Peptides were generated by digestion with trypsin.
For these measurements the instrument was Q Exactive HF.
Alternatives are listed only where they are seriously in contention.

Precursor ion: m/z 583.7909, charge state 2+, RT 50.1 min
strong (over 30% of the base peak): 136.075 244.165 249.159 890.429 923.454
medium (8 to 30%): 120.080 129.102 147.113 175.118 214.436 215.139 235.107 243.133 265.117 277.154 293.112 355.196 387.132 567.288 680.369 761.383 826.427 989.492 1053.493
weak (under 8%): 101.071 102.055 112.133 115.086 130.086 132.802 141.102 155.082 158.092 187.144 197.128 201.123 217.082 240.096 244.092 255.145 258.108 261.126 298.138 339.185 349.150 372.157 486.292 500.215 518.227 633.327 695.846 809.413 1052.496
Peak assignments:
  101.071 imm(Q)
  102.055 imm(E)
  129.102 y1-H2O
  130.086 y1-NH3
  136.075 imm(Y)
  147.113 y1
  215.139 internal LE-CO
  240.096 internal EQ-H2O
  243.133 internal LE
  244.165 y2
  249.159 a2
  258.108 internal EQ
  261.126 internal M(+15.99)L
  265.117 internal YE-CO
  277.154 b2
  293.112 internal YE
  355.196 y3-H2O
  486.292 y4
  518.227 internal EQM(+15.99)L
  633.327 y5
  761.383 y6
  826.427 y7-CH4SO
  890.429 y7
  989.492 y8-CH4SO
  1053.493 y8
Sequence: LYEQM(+15.99)LEPK (confidence 0.99)
Monoisotopic mass: 1165.5689 Da; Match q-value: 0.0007; Measured neutral mass: 1165.567 Da; Order not fixed by the main ion series: L6-E7